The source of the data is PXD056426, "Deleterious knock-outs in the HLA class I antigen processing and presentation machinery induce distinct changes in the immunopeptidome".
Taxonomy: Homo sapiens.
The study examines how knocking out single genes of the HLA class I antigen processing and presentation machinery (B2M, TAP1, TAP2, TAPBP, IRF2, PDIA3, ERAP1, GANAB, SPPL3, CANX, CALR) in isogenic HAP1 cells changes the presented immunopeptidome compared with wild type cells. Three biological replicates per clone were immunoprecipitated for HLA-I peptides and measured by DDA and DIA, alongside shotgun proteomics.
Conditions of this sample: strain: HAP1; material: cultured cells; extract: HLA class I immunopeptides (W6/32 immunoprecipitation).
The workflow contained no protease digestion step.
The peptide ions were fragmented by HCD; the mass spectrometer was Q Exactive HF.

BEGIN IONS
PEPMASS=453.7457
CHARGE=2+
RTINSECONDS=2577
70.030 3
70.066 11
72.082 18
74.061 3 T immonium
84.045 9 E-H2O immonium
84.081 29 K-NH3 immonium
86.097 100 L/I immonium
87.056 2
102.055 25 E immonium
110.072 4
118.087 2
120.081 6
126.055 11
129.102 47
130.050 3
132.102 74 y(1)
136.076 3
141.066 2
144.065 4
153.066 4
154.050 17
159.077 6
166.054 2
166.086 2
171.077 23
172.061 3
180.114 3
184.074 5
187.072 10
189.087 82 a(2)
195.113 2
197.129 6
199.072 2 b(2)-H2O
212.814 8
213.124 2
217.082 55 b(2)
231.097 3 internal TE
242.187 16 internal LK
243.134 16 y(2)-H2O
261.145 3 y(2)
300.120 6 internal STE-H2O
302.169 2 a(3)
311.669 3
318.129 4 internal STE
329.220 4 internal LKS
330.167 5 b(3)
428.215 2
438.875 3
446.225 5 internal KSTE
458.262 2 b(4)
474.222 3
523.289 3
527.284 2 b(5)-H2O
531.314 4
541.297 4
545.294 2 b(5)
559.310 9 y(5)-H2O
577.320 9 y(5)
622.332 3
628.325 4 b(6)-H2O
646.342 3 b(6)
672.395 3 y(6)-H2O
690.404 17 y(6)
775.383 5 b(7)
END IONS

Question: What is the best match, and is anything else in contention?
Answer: {"SELKSTEL": 0.99}

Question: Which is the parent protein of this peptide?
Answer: Centrosomal protein of 85 kDa (CEP85, Q6P2H3), residues 502 to 509.